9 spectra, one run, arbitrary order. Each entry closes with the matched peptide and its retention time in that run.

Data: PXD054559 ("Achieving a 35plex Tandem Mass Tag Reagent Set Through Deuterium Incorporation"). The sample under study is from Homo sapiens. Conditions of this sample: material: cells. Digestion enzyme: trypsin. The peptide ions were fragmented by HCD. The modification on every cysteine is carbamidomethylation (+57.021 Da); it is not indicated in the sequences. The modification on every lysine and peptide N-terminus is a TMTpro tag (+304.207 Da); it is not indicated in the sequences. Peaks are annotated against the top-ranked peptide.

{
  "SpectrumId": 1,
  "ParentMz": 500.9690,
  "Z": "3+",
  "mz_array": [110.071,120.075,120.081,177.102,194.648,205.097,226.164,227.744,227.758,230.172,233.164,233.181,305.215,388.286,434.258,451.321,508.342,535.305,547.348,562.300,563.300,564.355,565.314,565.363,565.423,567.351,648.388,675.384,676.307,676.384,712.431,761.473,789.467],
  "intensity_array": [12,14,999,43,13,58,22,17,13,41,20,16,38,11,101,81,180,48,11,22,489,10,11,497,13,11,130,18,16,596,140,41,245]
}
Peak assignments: y1 +K at 451.321; y1++ at 226.164; y2 +G at 508.342; y3 +G at 565.363; y4 +F at 712.431; b1 +E at 434.258; b2 +E at 563.300; b3 +L at 676.384; b4 +L at 789.467; a2 at 535.305; a3 at 648.388; a4 at 761.473; internal-FG-CO at 177.102; internal-FG at 205.097; immonium F at 120.081; intact tag at 305.215
Sequences that fit:
  EELLFGGK	0.99
Eluted at 61.6 min

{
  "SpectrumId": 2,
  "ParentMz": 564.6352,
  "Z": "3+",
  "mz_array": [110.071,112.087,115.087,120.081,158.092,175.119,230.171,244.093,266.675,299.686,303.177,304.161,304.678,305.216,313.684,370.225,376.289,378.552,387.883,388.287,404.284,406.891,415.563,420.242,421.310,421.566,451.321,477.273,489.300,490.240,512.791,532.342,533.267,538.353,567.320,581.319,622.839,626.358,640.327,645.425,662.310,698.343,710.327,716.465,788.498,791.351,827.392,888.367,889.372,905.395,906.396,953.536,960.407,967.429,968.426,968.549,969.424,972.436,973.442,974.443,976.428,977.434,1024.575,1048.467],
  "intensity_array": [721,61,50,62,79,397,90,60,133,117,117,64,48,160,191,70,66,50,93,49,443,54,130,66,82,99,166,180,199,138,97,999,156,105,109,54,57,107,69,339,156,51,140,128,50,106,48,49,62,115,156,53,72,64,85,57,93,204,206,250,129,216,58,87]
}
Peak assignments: y1 +R at 175.119; y2 +E at 304.161; y4 +TQ at 533.267; y5 +E at 662.310; y6 +E at 791.351; y7 +N at 905.395; y8 +A at 976.428; b1 +V at 404.284; b2 +Q at 532.342; b3 +I at 645.425; b4 +A at 716.465; y1-NH3 at 158.092; y7-NH3 at 888.367; a1 at 376.289; immonium R-NH3 at 112.087; intact tag at 305.216
Sequences that fit:
  VQIAANEETQER	0.99
Eluted at 20.8 min

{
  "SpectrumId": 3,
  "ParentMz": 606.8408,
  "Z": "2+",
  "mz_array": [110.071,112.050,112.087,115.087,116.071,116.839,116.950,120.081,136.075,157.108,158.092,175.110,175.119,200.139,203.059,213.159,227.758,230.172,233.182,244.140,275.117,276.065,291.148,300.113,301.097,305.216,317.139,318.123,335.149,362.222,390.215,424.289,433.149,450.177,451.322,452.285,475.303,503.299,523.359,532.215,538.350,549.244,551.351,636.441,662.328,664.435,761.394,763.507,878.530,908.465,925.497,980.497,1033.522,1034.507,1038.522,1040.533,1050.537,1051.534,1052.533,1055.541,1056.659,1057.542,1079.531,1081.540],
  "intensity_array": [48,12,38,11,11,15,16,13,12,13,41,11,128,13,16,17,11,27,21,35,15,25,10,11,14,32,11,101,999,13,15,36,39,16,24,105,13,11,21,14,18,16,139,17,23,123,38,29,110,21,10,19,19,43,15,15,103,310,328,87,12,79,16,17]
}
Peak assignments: y1 +R at 175.119; y2 +C at 335.149; y3 +D at 450.177; y4 +V at 549.244; y5 +I at 662.328; y6 +V at 761.394; b1 +F at 452.285; b2 +V at 551.351; b3 +I at 664.435; b4 +V at 763.507; b5 +D at 878.530; y1-H2O at 157.108; y1-NH3 at 158.092; y2-H2O at 317.139; y2-NH3 at 318.123; y3-NH3 at 433.149; y4-NH3 at 532.215; a1 at 424.289; a2 at 523.359; a3 at 636.441; internal-VI at 213.159; internal-DC at 276.065; immonium R-NH3 at 112.087; immonium F at 120.081; intact tag at 305.216
Sequences that fit:
  FVIVDCR	0.99
Eluted at 46.7 min

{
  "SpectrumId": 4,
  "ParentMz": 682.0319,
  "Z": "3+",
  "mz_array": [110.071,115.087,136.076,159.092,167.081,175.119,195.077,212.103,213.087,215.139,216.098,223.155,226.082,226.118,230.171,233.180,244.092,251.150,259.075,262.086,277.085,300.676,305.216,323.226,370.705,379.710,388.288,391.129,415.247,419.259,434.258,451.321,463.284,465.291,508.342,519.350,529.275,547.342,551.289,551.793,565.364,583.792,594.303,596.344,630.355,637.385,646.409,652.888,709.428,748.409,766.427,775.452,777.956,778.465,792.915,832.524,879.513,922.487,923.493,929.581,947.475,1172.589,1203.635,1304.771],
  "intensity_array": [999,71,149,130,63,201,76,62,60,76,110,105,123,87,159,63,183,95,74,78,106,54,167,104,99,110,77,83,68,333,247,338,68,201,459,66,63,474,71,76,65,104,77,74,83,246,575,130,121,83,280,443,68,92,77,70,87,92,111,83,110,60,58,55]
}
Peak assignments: y1 +K at 451.321; y2 +G at 508.342; y3 +E at 637.385; y4 +E at 766.427; y5 +I at 879.513; b1 +E at 434.258; b2 +I at 547.342; b3 +V at 646.409; b4 +E at 775.452; b5 +M(ox) at 922.487; a2 at 519.350; internal-EM(ox)N at 391.129; intact tag at 305.216
Sequences that fit:
  EIVEM(ox)NEIEEGK	0.99
Eluted at 40.7 min

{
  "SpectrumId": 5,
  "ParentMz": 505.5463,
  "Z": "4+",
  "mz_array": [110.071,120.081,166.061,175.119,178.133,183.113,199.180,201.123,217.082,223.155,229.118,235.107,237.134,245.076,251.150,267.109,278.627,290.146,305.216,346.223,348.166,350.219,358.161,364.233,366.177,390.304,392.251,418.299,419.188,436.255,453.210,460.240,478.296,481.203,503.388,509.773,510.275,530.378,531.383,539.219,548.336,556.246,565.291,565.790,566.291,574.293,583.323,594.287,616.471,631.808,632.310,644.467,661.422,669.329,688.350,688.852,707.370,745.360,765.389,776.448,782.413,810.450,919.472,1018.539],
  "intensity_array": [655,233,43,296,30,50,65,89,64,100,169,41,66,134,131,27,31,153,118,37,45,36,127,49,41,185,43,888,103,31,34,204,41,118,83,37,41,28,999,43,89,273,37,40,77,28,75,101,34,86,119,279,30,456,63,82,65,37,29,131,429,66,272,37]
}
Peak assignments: y1 +R at 175.119; y2 +D at 290.146; y3 +E at 419.188; y4 +H at 556.246; y4++ at 278.627; y5 +L at 669.329; y6 +L at 782.413; y7 +H at 919.472; y7++ at 460.240; y8 +V at 1018.539; y8++ at 509.773; y9++ +E at 574.293; y10++ +D at 631.808; y11++ +L at 688.350; b1 +L at 418.299; b2 +L at 531.383; b3 +I at 644.467; y4-NH3 at 539.219; y6-NH3 at 765.389; y9-H2O++ at 565.291; a1 at 390.304; a2 at 503.388; a3 at 616.471; internal-LD-CO at 201.123; internal-DE-CO at 217.082; internal-HL-CO at 223.155; internal-LD at 229.118; internal-VH at 237.134; internal-DE at 245.076; internal-HL at 251.150; internal-HE at 267.109; internal-EVH-H2O at 348.166; internal-VHL at 350.219; internal-LDE at 358.161; internal-HLL at 364.233; internal-EVH at 366.177; internal-DEVH at 481.203; immonium H at 110.071; intact tag at 305.216; y8++ 13C at 510.275; y9-H2O++ 13C at 565.790; y10++ 13C at 632.310; y11++ 13C at 688.852
Sequences that fit:
  LLILDEVHLLHEDR	0.99
Eluted at 85.2 min

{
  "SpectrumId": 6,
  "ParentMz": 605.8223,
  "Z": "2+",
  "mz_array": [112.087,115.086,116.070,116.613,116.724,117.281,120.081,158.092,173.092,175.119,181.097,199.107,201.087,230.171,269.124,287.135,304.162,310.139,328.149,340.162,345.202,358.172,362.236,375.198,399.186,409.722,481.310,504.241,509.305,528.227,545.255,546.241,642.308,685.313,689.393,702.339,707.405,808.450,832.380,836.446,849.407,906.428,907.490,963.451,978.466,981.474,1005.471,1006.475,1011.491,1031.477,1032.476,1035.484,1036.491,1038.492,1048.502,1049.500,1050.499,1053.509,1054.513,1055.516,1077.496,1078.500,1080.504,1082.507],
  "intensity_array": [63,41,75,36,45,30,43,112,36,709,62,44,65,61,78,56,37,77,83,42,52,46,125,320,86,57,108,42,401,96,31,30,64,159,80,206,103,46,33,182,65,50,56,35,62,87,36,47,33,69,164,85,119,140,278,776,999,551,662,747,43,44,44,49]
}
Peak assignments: y1 +R at 175.119; y2 +E at 304.162; y3 +A at 375.198; y4 +E at 504.241; y6 +PT at 702.339; y7 +F at 849.407; b1 +G at 362.236; b2 +F at 509.305; b4 +PT at 707.405; b5 +E at 836.446; b6 +A at 907.490; y1-NH3 at 158.092; y2-NH3 at 287.135; y3-NH3 at 358.172; y6-NH3 at 685.313; y7-NH3 at 832.380; b4-H2O at 689.393; a2 at 481.310; a5 at 808.450; internal-PTE-H2O at 310.139; internal-PTE at 328.149; internal-PTEA at 399.186; internal-PTEAE at 528.227; immonium R-NH3 at 112.087; immonium F at 120.081
Sequences that fit:
  GFPTEAER	0.99
Eluted at 19.2 min

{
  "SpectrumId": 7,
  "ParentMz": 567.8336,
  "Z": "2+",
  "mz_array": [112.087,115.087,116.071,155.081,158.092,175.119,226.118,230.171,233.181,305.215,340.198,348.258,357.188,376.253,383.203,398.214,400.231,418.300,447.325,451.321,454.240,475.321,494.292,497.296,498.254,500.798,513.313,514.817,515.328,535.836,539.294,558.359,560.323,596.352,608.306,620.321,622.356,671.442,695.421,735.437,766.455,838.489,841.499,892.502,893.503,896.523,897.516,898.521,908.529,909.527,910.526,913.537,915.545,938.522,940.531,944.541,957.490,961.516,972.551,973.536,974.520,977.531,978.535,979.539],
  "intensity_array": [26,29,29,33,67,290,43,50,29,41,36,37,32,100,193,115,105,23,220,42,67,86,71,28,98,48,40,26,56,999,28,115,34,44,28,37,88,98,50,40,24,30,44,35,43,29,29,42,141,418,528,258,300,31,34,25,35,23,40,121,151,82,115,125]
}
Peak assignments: y1 +R at 175.119; y4 +PGA at 400.231; y5 +L at 513.313; b1 +A at 376.253; b2 +V at 475.321; b3 +M(ox) at 622.356; b4 +L at 735.437; y1-NH3 at 158.092; y4-NH3 at 383.203; y6-CH4SO at 596.352; y7-CH4SO at 695.421; b3-CH4SO at 558.359; b4-CH4SO at 671.442; a1 at 348.258; a2 at 447.325; precursor-CH4SO++ at 535.836; internal-PGA at 226.118; immonium R-NH3 at 112.087; intact tag at 305.215
Sequences that fit:
  AVM(ox)LPGAR	0.98
Eluted at 26.4 min

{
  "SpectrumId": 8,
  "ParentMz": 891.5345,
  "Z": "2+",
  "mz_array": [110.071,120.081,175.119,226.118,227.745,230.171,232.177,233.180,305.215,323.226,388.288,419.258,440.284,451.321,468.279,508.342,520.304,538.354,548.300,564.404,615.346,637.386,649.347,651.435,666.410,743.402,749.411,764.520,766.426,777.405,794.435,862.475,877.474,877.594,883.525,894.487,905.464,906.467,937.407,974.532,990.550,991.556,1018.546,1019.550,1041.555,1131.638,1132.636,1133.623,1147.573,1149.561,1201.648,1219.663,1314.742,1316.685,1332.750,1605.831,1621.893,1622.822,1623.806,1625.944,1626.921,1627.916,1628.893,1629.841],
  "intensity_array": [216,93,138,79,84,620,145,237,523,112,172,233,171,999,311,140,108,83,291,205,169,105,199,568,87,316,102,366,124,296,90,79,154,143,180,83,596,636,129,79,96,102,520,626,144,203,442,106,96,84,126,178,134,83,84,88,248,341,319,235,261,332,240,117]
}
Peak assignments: y1 +K at 451.321; y2 +L at 564.404; y3 +S at 651.435; y4 +I at 764.520; b1 +N at 419.258; b2 +E at 548.300; b3 +T at 649.347; b4 +Q at 777.405; b5 +Q at 905.464; b6 +I at 1018.546; b7 +I at 1131.638; b8-NH3 at 1201.648; a2 at 520.304; a4 at 749.411; a5 at 877.474; a6 at 990.550; intact tag at 305.215; b5 13C at 906.467; a6 13C at 991.556; b6 13C at 1019.550
Sequences that fit:
  NETQQIISLK	0.99
Eluted at 52.8 min

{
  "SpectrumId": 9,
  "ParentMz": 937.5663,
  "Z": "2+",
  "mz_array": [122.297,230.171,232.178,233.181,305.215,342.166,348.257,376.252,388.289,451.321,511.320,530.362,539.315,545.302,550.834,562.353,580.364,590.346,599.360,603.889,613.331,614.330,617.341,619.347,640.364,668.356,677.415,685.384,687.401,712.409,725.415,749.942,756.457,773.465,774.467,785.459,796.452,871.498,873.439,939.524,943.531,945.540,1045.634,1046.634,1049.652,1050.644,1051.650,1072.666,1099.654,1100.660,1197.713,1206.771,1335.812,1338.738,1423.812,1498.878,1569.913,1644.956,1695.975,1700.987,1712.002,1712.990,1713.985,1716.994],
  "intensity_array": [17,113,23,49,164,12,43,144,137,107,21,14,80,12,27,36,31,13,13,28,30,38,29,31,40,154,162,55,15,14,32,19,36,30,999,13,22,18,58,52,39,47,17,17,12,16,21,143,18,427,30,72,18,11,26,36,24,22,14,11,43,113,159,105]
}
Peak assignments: y1 +K at 451.321; y2 +E at 580.364; y3 +P at 677.415; y4 +P at 774.467; y5 +K at 1206.771; y5++ at 603.889; y6 +E at 1335.812; y7 +Y at 1498.878; y7++ at 749.942; b1 +A at 376.252; b2 +Y at 539.315; b3 +E at 668.356; b4 +K at 1100.660; b4++ at 550.834; b5 +P at 1197.713; b5++ at 599.360; b7 +PE at 1423.812; b7++ at 712.409; y2-H2O at 562.353; y4-H2O at 756.457; a1 at 348.257; a2 at 511.320; a3 at 640.364; a4 at 1072.666; internal-KP at 530.362; internal-YEK at 725.415; intact tag at 305.215
Sequences that fit:
  AYEKPPEK	0.99
Eluted at 21.6 min